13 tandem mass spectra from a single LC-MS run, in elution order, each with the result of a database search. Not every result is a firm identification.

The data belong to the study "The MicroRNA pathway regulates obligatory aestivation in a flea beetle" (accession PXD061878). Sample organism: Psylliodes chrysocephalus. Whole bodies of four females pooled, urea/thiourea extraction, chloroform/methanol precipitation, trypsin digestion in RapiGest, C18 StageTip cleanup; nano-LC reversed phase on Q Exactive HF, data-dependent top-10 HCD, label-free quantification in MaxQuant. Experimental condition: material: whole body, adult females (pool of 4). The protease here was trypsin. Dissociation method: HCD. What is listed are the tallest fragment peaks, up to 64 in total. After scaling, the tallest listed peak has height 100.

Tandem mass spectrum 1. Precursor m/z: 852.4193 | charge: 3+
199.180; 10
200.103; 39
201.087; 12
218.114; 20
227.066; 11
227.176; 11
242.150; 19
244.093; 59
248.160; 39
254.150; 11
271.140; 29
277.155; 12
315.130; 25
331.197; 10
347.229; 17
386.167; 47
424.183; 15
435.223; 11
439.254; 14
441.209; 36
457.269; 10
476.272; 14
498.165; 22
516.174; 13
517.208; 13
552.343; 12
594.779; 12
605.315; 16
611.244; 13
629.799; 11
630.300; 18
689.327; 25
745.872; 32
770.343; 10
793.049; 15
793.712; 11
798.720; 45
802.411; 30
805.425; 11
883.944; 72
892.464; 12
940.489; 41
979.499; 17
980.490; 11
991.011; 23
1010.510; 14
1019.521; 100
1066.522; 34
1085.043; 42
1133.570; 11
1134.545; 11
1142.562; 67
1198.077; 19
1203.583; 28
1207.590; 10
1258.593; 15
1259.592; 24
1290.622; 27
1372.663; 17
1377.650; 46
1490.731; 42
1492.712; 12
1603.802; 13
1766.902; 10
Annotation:
248.160,y2
347.229,y3
476.272,y4
605.315,y5
805.425,y7
892.464,y8
979.499,y9
1066.522,y10
1203.583,y11
1290.622,y12
1377.650,y13
689.327,y13++
1490.731,y14
745.872,y14++
1603.802,y15
802.411,y15++
883.944,y16++
940.489,y17++
991.011,y18++
1019.521,y19++
1085.043,y20++
1142.562,y21++
271.140,b3
386.167,b4
517.208,b5
1010.510,y19-H2O++
1198.077,y22-NH3++
770.343,b8-H2O
199.180,int. IL-CO
200.103,int. AQ
227.176,int. IL
244.093,int. QD
277.155,int. IY
315.130,int. AQD
435.223,int. GTIY
Proposed sequence: AAQDMGTIYILSSHSSSSIEEVTK as its M+1 isotope (prob. 99%)
Bond coverage: 19 of 23
Protein match: (S)-2-hydroxy-acid oxidase (PSYICH_LOCUS8365, A0A9P0GAG7)
Protein's organism: Psylliodes chrysocephalus
Precursor neutral mass: 2554.236 Da (M+1 peak)

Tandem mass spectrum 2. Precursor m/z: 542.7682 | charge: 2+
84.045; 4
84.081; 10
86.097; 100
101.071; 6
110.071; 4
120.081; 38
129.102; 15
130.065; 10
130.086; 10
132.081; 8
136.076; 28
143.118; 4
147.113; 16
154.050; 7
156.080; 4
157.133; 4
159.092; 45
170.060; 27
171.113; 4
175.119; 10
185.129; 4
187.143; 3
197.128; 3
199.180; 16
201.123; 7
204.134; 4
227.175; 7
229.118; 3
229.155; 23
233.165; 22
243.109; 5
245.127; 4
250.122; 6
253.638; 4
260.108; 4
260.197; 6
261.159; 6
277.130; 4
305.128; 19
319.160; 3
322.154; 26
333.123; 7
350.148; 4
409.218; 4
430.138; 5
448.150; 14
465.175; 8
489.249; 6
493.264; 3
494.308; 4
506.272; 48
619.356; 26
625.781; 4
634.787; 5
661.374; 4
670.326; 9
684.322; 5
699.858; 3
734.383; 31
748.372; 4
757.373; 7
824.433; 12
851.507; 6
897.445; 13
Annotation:
175.119,y1
409.218,y3
506.272,y4
253.638,y4++
619.356,y5
734.383,y6
897.445,y7
350.148,b2
465.175,b3
245.127,y2-NH3
489.249,y4-NH3
322.154,a2
201.123,int. DI-CO
229.118,int. DI
86.097,imm(L/I)
120.081,imm(F)
136.076,imm(Y)
159.092,imm(W)
Proposed sequence: WYDIPFSR as its M+1 isotope (prob. 99%)
Bond coverage: 6 of 7
Protein match: UBR-type domain-containing protein (PSYICH_LOCUS7498, A0A9P0GEA6)
Protein's organism: Psylliodes chrysocephalus
Precursor neutral mass: 1083.522 Da (M+1 peak)

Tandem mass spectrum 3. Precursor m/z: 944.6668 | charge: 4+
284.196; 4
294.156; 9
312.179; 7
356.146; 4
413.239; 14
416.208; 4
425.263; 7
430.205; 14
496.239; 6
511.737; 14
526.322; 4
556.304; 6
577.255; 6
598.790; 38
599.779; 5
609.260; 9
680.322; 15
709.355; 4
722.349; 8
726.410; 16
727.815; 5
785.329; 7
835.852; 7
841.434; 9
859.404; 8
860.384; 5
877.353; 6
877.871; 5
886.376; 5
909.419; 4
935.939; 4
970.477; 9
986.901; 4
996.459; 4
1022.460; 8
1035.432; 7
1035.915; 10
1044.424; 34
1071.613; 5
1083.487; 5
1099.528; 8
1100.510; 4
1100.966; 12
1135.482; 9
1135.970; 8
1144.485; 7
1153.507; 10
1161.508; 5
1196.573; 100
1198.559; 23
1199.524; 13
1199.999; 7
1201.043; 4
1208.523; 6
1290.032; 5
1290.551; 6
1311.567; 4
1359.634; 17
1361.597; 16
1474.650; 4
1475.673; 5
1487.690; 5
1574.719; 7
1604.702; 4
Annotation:
312.179,y2
425.263,y3
556.304,y4
726.410,y6
841.434,y7
970.477,y8
1099.528,y9
1196.573,y10
598.790,y10++
1359.634,y11
680.322,y11++
1487.690,y12
1574.719,y13
1311.567,y22++
294.156,b3
609.260,b6
722.349,b7
859.404,b8
430.205,b8++
1022.460,b9
511.737,b9++
1153.507,b10
577.255,b10++
727.815,b12++
785.329,b13++
835.852,b14++
886.376,b15++
986.901,b17++
1044.424,b18++
1100.966,b19++
1144.485,b20++
1208.523,b21++
1290.032,b22++
1135.482,b10-H2O
877.353,b15-H2O++
1035.432,b18-H2O++
1035.915,b18-NH3++
1135.970,b20-NH3++
1199.524,b21-H2O++
1199.999,b21-NH3++
356.146,int. PEE
Proposed sequence: VGHAEDLHYMWDDTTNSDLSQYPEEDGLMLHR as its M+1 isotope (prob. 99%)
Bond coverage: 23 of 31
Protein match: Carboxylic ester hydrolase (PSYICH_LOCUS13984, A0A9P0D9K3)
Protein's organism: Psylliodes chrysocephalus
Precursor neutral mass: 3774.638 Da (M+1 peak)

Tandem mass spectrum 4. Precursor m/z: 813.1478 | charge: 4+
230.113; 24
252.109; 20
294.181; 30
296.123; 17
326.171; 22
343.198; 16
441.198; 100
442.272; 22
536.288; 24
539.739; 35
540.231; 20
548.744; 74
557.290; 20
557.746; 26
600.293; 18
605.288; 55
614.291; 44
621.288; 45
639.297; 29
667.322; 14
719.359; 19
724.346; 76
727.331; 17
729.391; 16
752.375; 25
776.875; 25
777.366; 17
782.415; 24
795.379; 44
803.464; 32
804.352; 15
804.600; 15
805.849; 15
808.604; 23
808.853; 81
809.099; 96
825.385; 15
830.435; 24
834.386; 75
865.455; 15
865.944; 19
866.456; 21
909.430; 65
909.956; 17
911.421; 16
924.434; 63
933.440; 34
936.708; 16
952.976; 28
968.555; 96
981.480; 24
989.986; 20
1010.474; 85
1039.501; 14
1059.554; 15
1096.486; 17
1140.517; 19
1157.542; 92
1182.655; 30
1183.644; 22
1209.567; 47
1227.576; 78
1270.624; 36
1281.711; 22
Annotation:
294.181,y2
536.288,y4
667.322,y5
724.346,y6
795.379,y7
909.430,y8
1010.474,y9
1157.542,y10
1270.624,y11
252.109,b2
557.746,b10++
1227.576,b11
614.291,b11++
719.359,b13++
776.875,b14++
834.386,b15++
933.440,b17++
989.986,b18++
1140.517,y10-NH3
1096.486,b10-H2O
548.744,b10-H2O++
1209.567,b11-H2O
605.288,b11-H2O++
825.385,b15-H2O++
924.434,b17-H2O++
326.171,int. PLD
441.198,int. PLDD
639.297,int. PLDDPT
Proposed sequence: NHTYVHSSSTIPLDDPTLLFTNAGMNQFK as its M+1 isotope (prob. 99%)
Bond coverage: 16 of 28
Protein match: Alanine--tRNA ligase (PSYICH_LOCUS14923, A0A9P0DFT0)
Protein's organism: Psylliodes chrysocephalus
Precursor neutral mass: 3248.562 Da (M+1 peak)

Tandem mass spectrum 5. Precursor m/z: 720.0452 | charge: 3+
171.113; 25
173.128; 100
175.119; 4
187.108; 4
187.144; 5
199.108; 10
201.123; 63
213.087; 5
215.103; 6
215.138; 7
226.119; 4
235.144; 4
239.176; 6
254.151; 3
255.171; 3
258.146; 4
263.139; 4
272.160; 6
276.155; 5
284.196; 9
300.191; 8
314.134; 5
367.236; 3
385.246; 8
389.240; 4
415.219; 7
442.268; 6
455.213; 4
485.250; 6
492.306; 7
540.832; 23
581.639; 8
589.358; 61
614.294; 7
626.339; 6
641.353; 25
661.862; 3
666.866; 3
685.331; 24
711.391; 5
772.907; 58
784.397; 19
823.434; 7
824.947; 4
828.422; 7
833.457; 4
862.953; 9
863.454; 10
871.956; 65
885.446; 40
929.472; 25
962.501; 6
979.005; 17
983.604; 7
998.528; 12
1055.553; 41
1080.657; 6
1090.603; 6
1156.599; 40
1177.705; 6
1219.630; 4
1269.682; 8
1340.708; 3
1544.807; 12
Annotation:
276.155,y2
389.240,y3
833.457,y7
962.501,y8
1090.603,y9
1219.630,y10
666.866,y11++
1544.807,y13
772.907,y13++
823.434,y14++
871.956,y15++
929.472,y16++
979.005,y17++
201.123,b2
300.191,b3
415.219,b4
258.146,y2-H2O
862.953,y15-H2O++
173.128,a2
171.113,int. PT-CO
187.108,int. VD-CO
187.144,int. LT-CO
199.108,int. PT
213.087,int. DP
215.103,int. VD
215.138,int. LT
314.134,int. DPT
455.213,int. PDLE
863.454,y15-H2O++ isotope
Proposed sequence: SLVDPTPDLEKELTTELEK as its M+1 isotope (prob. 99%)
Bond coverage: 12 of 18
Protein match: ATP synthase-coupling factor 6, mitochondrial (PSYICH_LOCUS1437, A0A9P0G6J9)
Protein's organism: Psylliodes chrysocephalus
Precursor neutral mass: 2157.114 Da (M+1 peak)

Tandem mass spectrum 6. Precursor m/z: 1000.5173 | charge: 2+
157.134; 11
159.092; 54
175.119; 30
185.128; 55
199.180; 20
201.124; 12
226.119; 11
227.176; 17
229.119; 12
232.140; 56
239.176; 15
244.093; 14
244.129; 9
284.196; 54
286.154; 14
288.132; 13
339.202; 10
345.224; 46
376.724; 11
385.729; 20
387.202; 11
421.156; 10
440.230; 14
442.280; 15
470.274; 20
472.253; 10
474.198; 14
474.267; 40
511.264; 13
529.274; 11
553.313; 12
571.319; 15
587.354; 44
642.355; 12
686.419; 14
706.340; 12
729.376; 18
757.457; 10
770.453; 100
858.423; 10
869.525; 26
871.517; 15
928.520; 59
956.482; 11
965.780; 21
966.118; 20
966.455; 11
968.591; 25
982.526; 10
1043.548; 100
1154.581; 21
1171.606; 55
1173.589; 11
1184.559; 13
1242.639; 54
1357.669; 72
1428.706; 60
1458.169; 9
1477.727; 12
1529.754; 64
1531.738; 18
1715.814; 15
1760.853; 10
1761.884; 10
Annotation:
175.119,y1
232.140,y2
345.224,y3
474.267,y4
587.354,y5
686.419,y6
757.457,y7
928.520,y9
1043.548,y10
1171.606,y11
1242.639,y12
1357.669,y13
1428.706,y14
1529.754,y15
858.423,y16++
185.128,b2
284.196,b3
470.274,b4
571.319,b5
642.355,b6
956.482,b9
1154.581,y11-NH3
706.340,y14-NH3++
553.313,b5-H2O
157.134,a2
442.280,a4
244.093,int. QN[Deamidated]
286.154,int. VW
288.132,int. WT
387.202,int. VWT
474.198,int. WTAD
159.092,imm(W)
Proposed sequence: IAVWTADAQN[Deamidated]GNAVLEIGR as its M+1 isotope (prob. 90%)
Bond coverage: 16 of 18
Protein match: eIF-4F 25 kDa subunit (PSYICH_LOCUS13411, A0A9P0GLV0)
Protein's organism: Psylliodes chrysocephalus
Precursor neutral mass: 1999.020 Da (M+1 peak)

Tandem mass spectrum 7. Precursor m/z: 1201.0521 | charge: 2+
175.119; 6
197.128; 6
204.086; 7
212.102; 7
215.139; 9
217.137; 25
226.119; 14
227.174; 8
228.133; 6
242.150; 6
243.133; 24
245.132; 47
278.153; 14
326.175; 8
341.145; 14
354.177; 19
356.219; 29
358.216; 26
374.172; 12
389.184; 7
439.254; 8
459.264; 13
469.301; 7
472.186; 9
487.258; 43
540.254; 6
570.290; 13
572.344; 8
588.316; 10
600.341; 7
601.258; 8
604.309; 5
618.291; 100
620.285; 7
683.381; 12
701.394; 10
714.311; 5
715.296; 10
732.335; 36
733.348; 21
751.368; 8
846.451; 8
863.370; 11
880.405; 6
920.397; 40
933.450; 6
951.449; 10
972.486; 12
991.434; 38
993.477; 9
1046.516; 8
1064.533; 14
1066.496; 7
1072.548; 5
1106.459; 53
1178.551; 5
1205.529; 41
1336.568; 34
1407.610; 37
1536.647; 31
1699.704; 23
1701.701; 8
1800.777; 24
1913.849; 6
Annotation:
278.153,y2
618.291,y5
732.335,y6
863.370,y7
920.397,y8
991.434,y9
1106.459,y10
1205.529,y11
1336.568,y12
1407.610,y13
1536.647,y14
1699.704,y15
1913.849,y17
245.132,b2
358.216,b3
487.258,b4
600.341,b5
701.394,b6
1064.533,b9
389.184,y3-H2O
683.381,b6-H2O
1046.516,b9-H2O
217.137,a2
459.264,a4
572.344,a5
197.128,int. LT-H2O
212.102,int. NP
215.139,int. LT
227.174,int. LL
243.133,int. LE
341.145,int. PNE
356.219,int. LLE
469.301,int. LLEL
472.186,int. PNEM
Proposed sequence: MLLELTYEAMVDAGMNPNEMK as its M+1 isotope (prob. 99%)
Bond coverage: 16 of 20
Protein match: Fatty acid synthase (PSYICH_LOCUS15116, A0A9P0DBQ1)
Protein's organism: Psylliodes chrysocephalus
Precursor neutral mass: 2400.090 Da (M+1 peak)

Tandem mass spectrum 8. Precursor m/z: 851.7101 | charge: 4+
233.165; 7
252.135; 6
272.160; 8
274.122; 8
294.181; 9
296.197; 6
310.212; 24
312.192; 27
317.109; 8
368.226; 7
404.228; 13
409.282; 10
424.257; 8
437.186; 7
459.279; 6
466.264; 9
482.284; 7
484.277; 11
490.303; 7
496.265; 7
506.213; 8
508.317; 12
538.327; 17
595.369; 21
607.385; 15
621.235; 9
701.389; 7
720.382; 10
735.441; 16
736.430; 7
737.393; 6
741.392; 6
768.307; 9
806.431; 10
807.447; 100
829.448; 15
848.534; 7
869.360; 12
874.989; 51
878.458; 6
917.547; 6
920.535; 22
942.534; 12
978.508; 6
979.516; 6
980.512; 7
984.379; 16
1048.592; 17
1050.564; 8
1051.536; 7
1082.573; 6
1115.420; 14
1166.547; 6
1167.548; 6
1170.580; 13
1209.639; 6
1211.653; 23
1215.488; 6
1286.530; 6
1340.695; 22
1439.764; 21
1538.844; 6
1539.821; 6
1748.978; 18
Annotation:
482.284,y4
595.369,y5
807.447,y7
404.228,y7++
920.535,y8
1048.592,y9
1211.653,y10
1340.695,y11
1439.764,y12
720.382,y12++
1538.844,y13
1748.978,y15
874.989,y15++
1082.573,y19++
484.277,b5
252.135,b3-H2O
466.264,b5-H2O
294.181,int. TPL-H2O
296.197,int. PVV
310.212,int. VPL
312.192,int. TPL
317.109,int. SDN
409.282,int. VPLV
424.257,int. PVVQ
508.317,int. PLTPV
538.327,int. PLVVE
607.385,int. PLTPVV
701.389,int. PLVVEY
Proposed sequence: ATPLTPVVQLSMSDNVPLVVEYQIPDLGHLR as its M+2 isotope (prob. 90%)
Bond coverage: 12 of 30
Protein match: DNA sliding clamp PCNA (PSYICH_LOCUS14823, A0A9P0GI88)
Protein's organism: Psylliodes chrysocephalus
Precursor neutral mass: 3402.811 Da (M+2 peak)

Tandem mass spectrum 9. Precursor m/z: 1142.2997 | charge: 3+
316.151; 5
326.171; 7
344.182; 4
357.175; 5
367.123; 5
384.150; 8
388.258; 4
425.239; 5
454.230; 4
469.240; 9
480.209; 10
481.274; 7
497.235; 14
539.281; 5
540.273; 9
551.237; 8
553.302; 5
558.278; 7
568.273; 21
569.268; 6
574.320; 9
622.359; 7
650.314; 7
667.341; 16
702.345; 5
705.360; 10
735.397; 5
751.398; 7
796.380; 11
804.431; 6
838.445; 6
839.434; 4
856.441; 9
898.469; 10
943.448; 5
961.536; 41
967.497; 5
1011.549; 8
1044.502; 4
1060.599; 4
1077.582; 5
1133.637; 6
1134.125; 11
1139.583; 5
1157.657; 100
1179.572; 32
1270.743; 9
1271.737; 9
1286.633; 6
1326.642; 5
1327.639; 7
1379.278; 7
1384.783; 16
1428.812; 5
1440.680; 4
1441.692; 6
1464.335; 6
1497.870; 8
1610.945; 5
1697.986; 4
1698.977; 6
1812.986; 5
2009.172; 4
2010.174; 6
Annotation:
622.359,y5
751.398,y6
961.536,y8
481.274,y8++
1060.599,y9
1157.657,y10
1270.743,y11
1384.783,y12
1497.870,y13
1610.945,y14
1697.986,y15
2009.172,y18
384.150,b4
497.235,b5
568.273,b6
667.341,b7
796.380,b8
943.448,b9
1044.502,b10
1286.633,b12
367.123,b4-NH3
480.209,b5-NH3
650.314,b7-NH3
1139.583,b11-H2O
898.469,b17-NH3++
1011.549,b19-NH3++
469.240,a5
326.171,int. TIE-H2O
344.182,int. TIE
357.175,int. DGLA
454.230,int. PDGLA
539.281,int. PIEAQ
553.302,int. PDGLAV
702.345,int. PIEAQY
1271.737,y11 isotope
1698.977,y15 isotope
2010.174,y18 isotope
Proposed sequence: NPDGLAVEFTIEKPTLSILNLPVPIEAQYIK as its M+2 isotope (prob. 99%)
Bond coverage: 19 of 30
Protein match: Uncharacterized protein (PSYICH_LOCUS8387, A0A9P0D1C8)
Protein's organism: Psylliodes chrysocephalus
Precursor neutral mass: 3423.877 Da (M+2 peak)

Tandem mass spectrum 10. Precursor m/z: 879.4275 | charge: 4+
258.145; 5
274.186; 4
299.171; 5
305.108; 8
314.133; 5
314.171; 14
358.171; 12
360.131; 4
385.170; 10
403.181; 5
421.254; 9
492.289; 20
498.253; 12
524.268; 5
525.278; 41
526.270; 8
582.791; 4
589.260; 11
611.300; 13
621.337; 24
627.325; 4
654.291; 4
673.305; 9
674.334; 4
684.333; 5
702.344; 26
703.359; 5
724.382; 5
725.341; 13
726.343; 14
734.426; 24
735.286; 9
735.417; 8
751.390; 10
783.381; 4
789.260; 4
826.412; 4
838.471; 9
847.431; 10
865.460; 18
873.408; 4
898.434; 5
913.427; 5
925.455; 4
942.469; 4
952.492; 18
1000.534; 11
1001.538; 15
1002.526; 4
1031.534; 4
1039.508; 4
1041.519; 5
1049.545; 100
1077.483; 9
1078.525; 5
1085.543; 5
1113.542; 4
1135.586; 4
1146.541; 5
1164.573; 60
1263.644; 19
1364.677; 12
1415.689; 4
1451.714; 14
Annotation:
274.186,y2
421.254,y3
492.289,y4
621.337,y5
734.426,y6
865.460,y7
952.492,y8
1049.545,y9
525.278,y9++
1164.573,y10
582.791,y10++
1263.644,y11
1364.677,y12
1451.714,y13
589.260,b6
702.344,b7
1077.483,b10
1031.534,y9-H2O
1146.541,y10-H2O
674.334,y12-NH3++
684.333,b7-H2O
258.145,int. GVT
299.171,int. AIN
314.133,int. PSE
314.171,int. EAI
358.171,int. TGAQ
360.131,int. C[Carbamidomethyl]AQ
385.170,int. PSEA
403.181,int. STVD
498.253,int. PSEAI
Proposed sequence: GFPSEAINNFC[Carbamidomethyl]AQLGVTGAQSTVDPSMLEAFVR as its M+1 isotope (prob. 85%) / none of these (prob. 15%)
Bond coverage: 15 of 32
Protein match: glutamine--tRNA ligase (PSYICH_LOCUS13446, A0A9P0D3Q3)
Protein's organism: Psylliodes chrysocephalus
Precursor neutral mass: 3513.681 Da (M+1 peak)

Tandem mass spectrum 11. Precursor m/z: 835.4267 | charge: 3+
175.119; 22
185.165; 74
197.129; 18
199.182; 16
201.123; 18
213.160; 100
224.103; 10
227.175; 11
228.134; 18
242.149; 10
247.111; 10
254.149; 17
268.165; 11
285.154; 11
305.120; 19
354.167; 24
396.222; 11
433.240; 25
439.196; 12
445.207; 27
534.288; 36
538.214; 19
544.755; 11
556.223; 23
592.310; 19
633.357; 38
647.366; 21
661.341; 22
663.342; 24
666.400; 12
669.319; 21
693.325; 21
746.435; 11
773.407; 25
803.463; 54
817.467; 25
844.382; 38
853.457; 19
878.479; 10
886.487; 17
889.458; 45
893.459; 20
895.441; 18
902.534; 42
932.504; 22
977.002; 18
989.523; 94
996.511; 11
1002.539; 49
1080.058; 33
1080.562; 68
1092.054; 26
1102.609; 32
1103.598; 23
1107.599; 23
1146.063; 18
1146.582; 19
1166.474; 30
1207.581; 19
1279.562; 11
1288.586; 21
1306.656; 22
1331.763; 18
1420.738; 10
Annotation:
433.240,y4
534.288,y5
647.366,y6
817.467,y8
932.504,y9
989.523,y10
1102.609,y11
439.196,b3
844.382,b6
1288.586,b10
201.123,y2-NH3
773.407,y15-NH3++
445.207,int. EPFA
Proposed sequence: QFYIYEPFAEILGDGLLTTNAK as its M+1 isotope (prob. 90%)
Bond coverage: 10 of 21
Precursor neutral mass: 2503.258 Da (M+1 peak)

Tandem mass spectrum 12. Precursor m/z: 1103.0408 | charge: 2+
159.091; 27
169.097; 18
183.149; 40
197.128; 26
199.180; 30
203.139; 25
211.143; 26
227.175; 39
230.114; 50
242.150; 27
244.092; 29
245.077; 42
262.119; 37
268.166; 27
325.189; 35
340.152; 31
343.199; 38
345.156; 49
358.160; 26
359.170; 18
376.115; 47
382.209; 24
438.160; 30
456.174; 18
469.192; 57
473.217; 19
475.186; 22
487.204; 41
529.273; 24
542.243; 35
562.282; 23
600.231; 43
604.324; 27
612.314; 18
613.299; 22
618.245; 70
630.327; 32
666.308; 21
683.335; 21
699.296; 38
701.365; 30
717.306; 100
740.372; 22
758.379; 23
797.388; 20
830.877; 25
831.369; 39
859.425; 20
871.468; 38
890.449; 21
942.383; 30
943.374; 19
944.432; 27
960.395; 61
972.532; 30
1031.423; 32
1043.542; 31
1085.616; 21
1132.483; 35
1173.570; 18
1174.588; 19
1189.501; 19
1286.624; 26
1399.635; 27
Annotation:
203.139,y2
358.160,b3
487.204,b4
618.245,b5
717.306,b6
960.395,b8
1031.423,b9
1132.483,b10
1189.501,b11
1399.635,b13
340.152,b3-H2O
469.192,b4-H2O
600.231,b5-H2O
699.296,b6-H2O
942.383,b8-H2O
943.374,b8-NH3
230.114,int. ATG
268.166,int. GPI
325.189,int. PIN
343.199,int. TQL
345.156,int. MVN
376.115,int. DEM
382.209,int. GPIN
475.186,int. DEMV
701.365,int. PINFTQ
Proposed sequence: ELDEMVNEATGPINFTQLLA (prob. 99%)
Precursor error: -0.0 ppm
Bond coverage: 10 of 19
Protein match: EF-hand domain-containing protein (PSYICH_LOCUS14767, A0A9P0D530)
Protein's organism: Psylliodes chrysocephalus
Precursor neutral mass: 2204.067 Da

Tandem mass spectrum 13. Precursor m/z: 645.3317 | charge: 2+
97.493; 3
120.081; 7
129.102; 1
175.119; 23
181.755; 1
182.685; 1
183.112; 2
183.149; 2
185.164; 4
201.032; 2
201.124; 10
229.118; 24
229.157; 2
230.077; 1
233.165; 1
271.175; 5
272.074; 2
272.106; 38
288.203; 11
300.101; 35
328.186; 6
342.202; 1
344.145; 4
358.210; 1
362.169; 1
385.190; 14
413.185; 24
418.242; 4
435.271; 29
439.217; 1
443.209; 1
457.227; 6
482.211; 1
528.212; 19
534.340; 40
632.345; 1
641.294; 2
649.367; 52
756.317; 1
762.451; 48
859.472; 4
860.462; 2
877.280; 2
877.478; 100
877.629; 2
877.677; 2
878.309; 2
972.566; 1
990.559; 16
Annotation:
175.119,y1
288.203,y2
435.271,y3
534.340,y4
649.367,y5
762.451,y6
877.478,y7
990.559,y8
201.032,b2
300.101,b3
413.185,b4
528.212,b5
641.294,b6
756.317,b7
271.175,y2-NH3
418.242,y3-NH3
632.345,y5-NH3
859.472,y7-H2O
272.106,a3
385.190,a4
201.124,int. ID-CO
229.118,int. ID
328.186,int. VID
342.202,int. IDL
344.145,int. DLD
362.169,int. DVF
457.227,int. IDLD
120.081,imm(F)
Proposed sequence: C[Pyro-carbamidomethyl]GVIDLDVFLR (prob. 75%) / none of these (prob. 25%)
Precursor neutral mass: 1288.649 Da